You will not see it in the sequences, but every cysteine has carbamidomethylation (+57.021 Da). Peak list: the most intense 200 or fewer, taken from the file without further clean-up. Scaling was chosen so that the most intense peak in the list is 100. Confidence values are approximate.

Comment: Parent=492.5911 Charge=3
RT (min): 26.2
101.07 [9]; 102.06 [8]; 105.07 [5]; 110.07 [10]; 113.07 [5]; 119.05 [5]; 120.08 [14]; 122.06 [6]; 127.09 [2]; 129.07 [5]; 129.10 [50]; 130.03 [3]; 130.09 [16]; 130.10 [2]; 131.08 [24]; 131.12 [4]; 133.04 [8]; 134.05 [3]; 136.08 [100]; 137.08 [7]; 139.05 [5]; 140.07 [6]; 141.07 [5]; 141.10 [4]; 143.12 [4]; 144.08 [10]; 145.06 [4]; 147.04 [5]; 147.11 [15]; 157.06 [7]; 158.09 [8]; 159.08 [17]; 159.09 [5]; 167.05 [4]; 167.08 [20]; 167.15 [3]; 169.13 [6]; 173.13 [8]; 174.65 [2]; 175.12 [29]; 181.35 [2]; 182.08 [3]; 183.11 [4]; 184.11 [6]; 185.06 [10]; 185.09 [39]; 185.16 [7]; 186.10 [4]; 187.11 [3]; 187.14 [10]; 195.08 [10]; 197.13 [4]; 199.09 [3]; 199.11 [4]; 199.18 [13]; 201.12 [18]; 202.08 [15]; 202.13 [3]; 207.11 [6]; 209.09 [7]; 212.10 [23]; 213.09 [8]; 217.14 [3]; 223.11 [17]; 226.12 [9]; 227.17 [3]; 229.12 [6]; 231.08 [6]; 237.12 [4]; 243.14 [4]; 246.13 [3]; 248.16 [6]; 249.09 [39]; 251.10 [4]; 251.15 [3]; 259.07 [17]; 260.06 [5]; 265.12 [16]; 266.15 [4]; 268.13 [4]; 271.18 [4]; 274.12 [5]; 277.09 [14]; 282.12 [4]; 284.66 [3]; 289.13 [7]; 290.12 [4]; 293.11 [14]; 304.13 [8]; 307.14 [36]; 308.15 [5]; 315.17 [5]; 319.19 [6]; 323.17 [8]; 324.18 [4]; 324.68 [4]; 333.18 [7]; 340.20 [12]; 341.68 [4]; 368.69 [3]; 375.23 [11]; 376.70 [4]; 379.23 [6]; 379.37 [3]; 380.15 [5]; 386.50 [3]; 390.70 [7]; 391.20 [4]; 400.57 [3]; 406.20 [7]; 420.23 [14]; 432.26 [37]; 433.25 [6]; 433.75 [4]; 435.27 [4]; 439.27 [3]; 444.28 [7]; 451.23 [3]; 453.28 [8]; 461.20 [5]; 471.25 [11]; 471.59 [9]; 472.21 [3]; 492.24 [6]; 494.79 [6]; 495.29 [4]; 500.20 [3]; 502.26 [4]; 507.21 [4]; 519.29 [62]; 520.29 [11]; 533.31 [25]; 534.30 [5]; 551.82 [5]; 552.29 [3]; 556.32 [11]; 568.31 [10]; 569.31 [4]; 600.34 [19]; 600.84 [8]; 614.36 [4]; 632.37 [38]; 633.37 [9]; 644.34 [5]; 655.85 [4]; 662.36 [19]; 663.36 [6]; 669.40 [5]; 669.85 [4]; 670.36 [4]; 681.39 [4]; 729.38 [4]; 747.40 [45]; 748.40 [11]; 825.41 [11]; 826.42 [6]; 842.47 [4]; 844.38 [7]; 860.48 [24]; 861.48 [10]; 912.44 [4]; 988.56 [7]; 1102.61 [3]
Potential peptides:
- M(ox)EPNKLDLSGSLR [99%]
PTMs: oxidation on M1 | Molecular formula: C61H106N18O22S | Monoisotopic mass: 1474.7450 Da | Precursor error: +4.4 ppm | Bonds covered: 10 of 12 | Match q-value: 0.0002 | Protein match: Apolipoprotein B-100 (apoba, A0A1S3SQ44) | Location: 1777-1789 | Precursor neutral mass: 1474.751 Da
Fragment assignments:
y1 175.12
y3 375.23
y4 432.26
y5 519.29
y6 632.37
y7 747.40
y8 860.48
y9++ 494.79
y10 1102.61
y10++ 551.82
y11++ 600.34
y11+++ 400.57
b2 277.09
b7 844.38
y1-NH3 158.09
y2-NH3 271.18
y5-NH3 502.26
y6-H2O 614.36
y7-H2O 729.38
y8-H2O 842.47
y12-H2O++ 655.85
b2-CH4SO 213.09
b2-H2O 259.07
a2 249.09
p-CH4SO+++ 471.25
PNK internal 340.20
PNKL internal 453.28
PNKLD internal 568.31
immonium E 102.06
p-CH4SO+++ isotope 471.59
y9++ isotope 495.29
y5 isotope 520.29
PNKLD internal isotope 569.31
y11++ isotope 600.84
y6 isotope 633.37
y7 isotope 748.40
y8 isotope 861.48
Apparently also in the isolation window: ASYELLCK (2+, m/z 492.25): y1 147.11, b2 159.08, y2 307.14, y3 420.23, y4 533.31, y5 662.36, y6 825.41

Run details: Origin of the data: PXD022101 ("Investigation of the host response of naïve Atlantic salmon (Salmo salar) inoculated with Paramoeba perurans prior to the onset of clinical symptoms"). Sample origin: Salmo salar. The proteins had been digested by trypsin. Instrument: Q Exactive, HCD.